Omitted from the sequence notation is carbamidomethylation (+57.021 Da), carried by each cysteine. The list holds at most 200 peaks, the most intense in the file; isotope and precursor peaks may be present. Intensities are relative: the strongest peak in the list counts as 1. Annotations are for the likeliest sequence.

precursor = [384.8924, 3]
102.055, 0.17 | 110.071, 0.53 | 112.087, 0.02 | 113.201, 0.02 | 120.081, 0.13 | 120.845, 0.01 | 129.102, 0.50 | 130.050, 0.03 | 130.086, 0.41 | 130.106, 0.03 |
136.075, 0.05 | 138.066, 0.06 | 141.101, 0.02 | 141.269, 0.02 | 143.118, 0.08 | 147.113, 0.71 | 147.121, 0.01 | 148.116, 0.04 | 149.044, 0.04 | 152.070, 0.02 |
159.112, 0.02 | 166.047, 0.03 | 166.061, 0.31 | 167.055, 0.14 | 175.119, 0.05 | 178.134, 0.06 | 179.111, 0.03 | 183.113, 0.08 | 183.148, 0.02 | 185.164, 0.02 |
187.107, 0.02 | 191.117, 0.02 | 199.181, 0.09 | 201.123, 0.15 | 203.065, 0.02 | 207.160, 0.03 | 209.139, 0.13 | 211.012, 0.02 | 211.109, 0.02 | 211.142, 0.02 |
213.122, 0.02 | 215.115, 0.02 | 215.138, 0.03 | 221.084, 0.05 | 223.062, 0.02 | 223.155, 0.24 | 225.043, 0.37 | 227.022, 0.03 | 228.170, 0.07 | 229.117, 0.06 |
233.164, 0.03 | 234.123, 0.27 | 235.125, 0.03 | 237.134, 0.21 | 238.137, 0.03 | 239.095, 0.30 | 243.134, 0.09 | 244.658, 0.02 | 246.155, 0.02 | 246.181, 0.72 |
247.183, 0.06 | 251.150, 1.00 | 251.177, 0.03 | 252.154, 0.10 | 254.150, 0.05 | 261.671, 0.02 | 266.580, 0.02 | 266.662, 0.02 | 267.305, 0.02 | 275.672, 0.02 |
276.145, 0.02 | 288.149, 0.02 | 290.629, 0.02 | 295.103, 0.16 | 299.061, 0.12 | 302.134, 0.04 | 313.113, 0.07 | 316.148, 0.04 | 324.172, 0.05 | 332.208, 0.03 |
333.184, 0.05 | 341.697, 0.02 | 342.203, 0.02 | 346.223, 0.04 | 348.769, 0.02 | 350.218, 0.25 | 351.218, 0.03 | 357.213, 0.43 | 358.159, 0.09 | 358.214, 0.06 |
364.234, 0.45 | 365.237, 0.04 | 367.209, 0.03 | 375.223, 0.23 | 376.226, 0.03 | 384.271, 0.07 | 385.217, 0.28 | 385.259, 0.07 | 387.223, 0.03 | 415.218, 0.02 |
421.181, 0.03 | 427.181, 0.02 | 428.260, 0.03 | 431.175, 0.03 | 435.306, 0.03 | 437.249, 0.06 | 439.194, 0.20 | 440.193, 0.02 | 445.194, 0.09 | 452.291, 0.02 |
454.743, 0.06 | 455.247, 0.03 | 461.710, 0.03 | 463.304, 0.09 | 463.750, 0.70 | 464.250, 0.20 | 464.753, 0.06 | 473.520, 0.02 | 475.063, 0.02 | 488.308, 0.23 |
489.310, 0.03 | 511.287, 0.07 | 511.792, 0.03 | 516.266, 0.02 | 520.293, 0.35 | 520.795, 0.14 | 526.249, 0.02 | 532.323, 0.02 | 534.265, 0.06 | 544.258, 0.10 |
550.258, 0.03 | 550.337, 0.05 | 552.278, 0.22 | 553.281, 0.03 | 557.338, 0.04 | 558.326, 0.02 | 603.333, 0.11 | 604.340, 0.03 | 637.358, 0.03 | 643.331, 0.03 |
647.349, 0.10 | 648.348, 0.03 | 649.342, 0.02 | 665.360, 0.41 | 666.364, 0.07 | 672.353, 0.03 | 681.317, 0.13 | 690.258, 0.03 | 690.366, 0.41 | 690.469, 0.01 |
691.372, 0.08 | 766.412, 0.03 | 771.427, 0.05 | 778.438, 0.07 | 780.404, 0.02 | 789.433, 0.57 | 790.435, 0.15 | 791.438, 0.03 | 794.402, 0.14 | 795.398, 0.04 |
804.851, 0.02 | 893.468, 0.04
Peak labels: y1 (147.11); y2 (246.18); y3 (375.22); y4 (488.31); y4²⁺ (244.66); y5 (603.33); y6 (690.37); y7 (789.43); y8²⁺ (463.75); y9²⁺ (520.29); b3 (364.23); b4 (463.30); b5 (550.34); b5²⁺ (275.67); b6 (665.36); b6²⁺ (333.18); b7 (778.44); y1-H2O (129.10); y1-NH3 (130.09); y2-H2O (228.17); y3-H2O (357.21); y3-H2O²⁺ (179.11); y6-H2O (672.35); y7-H2O (771.43); y8-H2O²⁺ (454.74); y9-H2O²⁺ (511.29); b3-H2O (346.22); b5-H2O (532.32); b5-H2O²⁺ (266.66); b6-H2O (647.35); a2 (199.18); a4 (435.31); int(VS-CO) (159.11); int(VS) (187.11); int(DI-CO) (201.12); int(SD) (203.07); int(HV-CO) (209.14); int(IE-CO) (215.14); int(LH-CO) (223.16); int(DI) (229.12); int(HV) (237.13); int(IE) (243.13); int(LH) (251.15); int(VSD) (302.13); int(SDI) (316.15); int(IEV) (342.20); int(LHV) (350.22); int(DIE) (358.16); int(VSDI) (415.22); int(LHVS) (437.25); int(HVSD) (439.19); int(SDIE) (445.19); immonium E (102.06); immonium H (110.07); y1-H2O+i (130.11); y1+i (148.12); int(HV)+i (238.14); y2+i (247.18); int(LH)+i (252.15); int(LHV)+i (351.22); y3-H2O+i (358.21); b3+i (365.24); y3+i (376.23); int(HVSD)+i (440.19); y8-H2O²⁺+i (455.25); y8²⁺+i (464.25); y8²⁺+2i (464.75); y4+i (489.31); y9-H2O²⁺+i (511.79); y9²⁺+i (520.80); y5+i (604.34); b6-H2O+i (648.35); b6+i (666.36); y6+i (691.37); y7+i (790.44); y7+2i (791.44)
Candidate: ILHVSDIEVK (high)
Modifications: none
Formula: C52H89N13O16
Calculated mass: 1151.6550 Da
Matched intensity: 71%
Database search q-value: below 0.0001
Protein: Tim44-like domain-containing protein (AXG93_4605s1260, A0A176WM79)
Location: 314-323
Organism: Marchantia polymorpha
Observed mass: 1151.655 Da
Residues the ladder does not order: none

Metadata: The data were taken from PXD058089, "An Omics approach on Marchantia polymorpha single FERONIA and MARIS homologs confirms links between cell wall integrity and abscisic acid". The sample was sourced from Marchantia polymorpha. Conditions of this sample: run type: fraction series; material: thallus with rhizoids; pooled conditions: Tak-1, Tak-2, Mpfer-1, Mpmri-1; extract: strong cation exchange fractionation; fraction: SCX fraction 8. Proteins were digested with trypsin. Setup: Q Exactive Plus, HCD.